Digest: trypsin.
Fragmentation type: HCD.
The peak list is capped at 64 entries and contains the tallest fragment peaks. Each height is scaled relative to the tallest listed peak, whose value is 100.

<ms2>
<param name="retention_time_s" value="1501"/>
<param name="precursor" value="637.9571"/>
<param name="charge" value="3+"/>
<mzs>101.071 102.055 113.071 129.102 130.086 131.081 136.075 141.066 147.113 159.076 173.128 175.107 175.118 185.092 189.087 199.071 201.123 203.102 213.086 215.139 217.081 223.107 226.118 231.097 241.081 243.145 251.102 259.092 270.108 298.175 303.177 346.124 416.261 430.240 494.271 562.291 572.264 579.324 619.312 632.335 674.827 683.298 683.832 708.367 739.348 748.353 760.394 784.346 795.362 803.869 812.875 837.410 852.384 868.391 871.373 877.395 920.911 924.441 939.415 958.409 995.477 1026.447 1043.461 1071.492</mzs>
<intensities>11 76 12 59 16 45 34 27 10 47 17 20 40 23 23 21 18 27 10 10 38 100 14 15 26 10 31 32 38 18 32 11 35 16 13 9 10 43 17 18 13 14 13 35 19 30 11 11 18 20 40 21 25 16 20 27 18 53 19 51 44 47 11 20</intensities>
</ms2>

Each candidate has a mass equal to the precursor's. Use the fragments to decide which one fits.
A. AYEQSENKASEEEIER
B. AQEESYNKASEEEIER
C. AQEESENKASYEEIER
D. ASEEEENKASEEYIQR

Answer: D
The matched b and y ions number 2 for A, 2 for B, 2 for C and 16 for D.

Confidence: 99%
Explained peaks: 101.071 [imm Q] | 102.055 [imm E] | 131.081 [a2+] | 136.075 [imm Y] | 141.066 [b2-H2O+] | 159.076 [b2+] | 175.118 [y1+] | 189.087 [int SE-CO] | 199.071 [int SE-H2O] | 217.081 [int SE] | 231.097 [int EE-CO] | 241.081 [int EE-H2O] | 243.145 [int NK] | 259.092 [int EE] | 270.108 [b3-H2O+] | 303.177 [y2+] | 346.124 [int SEE] | 416.261 [y3+] | 562.291 [y9++] | 579.324 [y4+] | 619.312 [y10++] | 674.827 [y11-H2O++] | 683.832 [y11++] | 708.367 [y5+] | 739.348 [y12-H2O++] | 748.353 [y12++] | 803.869 [y13-H2O++] | 812.875 [y13++] | 837.410 [y6+] | 868.391 [y14-H2O++] | 877.395 [y14++] | 920.911 [y15++] | 924.441 [y7+] | 995.477 [y8+]